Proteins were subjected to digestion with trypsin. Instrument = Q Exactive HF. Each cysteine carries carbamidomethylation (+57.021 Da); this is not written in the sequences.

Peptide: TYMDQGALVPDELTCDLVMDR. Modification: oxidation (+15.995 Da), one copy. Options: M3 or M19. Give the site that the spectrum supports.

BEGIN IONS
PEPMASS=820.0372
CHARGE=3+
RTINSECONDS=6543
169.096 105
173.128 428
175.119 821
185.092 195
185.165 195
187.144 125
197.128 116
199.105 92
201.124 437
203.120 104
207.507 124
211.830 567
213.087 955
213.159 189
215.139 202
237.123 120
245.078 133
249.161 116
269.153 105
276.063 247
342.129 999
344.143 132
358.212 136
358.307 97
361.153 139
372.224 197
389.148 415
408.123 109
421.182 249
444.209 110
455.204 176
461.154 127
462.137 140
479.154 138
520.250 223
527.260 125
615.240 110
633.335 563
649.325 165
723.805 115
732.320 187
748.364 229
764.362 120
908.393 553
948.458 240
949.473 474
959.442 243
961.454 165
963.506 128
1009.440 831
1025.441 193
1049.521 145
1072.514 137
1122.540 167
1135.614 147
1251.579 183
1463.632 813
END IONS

Position of the modification: M3. Written out: TYM[Oxidation]DQGALVPDELTCDLVMDR. Take y5 at 633.335, y8 at 1009.440 and y12 at 1463.632: this evidence fits M3 and not M19.

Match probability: 99%
Identified fragments:
- y1, 175.119
- a2, 237.123
- int. PDE, 342.129
- int. CDL, 389.148
- y3, 421.182
- int. PDEL, 455.204
- y4, 520.250
- y5, 633.335
- y12-NH3²⁺, 723.805
- y12²⁺, 732.320
- y6, 748.364
- y7, 908.393
- y8, 1009.440
- y9, 1122.540
- y10, 1251.579
- y12, 1463.632